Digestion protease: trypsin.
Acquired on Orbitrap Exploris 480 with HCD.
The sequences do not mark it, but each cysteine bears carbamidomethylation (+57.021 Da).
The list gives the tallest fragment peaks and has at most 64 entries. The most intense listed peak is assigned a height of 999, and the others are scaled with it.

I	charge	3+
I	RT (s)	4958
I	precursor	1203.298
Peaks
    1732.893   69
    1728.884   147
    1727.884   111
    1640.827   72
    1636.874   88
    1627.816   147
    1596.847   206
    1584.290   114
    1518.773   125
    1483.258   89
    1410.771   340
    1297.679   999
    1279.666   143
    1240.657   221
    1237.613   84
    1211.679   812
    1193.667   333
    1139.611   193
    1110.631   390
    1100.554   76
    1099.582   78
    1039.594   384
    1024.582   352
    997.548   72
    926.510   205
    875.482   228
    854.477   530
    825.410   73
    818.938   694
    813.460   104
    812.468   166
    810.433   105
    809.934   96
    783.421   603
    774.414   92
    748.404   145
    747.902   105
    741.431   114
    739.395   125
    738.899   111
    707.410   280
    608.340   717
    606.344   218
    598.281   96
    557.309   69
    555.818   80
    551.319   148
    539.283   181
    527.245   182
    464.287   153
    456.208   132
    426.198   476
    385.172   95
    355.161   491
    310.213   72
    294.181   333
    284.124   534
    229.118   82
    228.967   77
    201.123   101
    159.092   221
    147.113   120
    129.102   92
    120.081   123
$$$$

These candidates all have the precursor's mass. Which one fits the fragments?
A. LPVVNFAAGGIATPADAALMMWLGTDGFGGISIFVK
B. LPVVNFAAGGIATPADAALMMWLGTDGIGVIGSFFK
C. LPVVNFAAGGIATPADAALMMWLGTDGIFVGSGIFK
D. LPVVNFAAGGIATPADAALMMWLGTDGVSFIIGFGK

C

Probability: 0.99
Fragment matches:
- immonium F, 120.081
- y1-18, 129.102
- y1, 147.113
- immonium W, 159.092
- internal PAD, 284.124
- y2, 294.181
- b3, 310.213
- internal PADA, 355.161
- internal TPAD, 385.172
- internal PADAA, 426.198
- y4, 464.287
- internal PADAAL, 539.283
- y5, 551.319
- internal PVVNF, 557.309
- y6, 608.340
- y7, 707.410
- b7, 741.431
- b8, 812.468
- y8, 854.477
- b10, 926.510
- y10, 1024.582
- b11, 1039.594
- b12, 1110.631
- y11, 1139.611
- b13-18, 1193.667
- b13, 1211.679
- y12, 1240.657
- y13-18, 1279.666
- y13, 1297.679
- y14, 1410.771
- y15, 1596.847
- b18, 1636.874
- y33-18(2+), 1640.827
- y16, 1727.884
- y16 iso1, 1728.884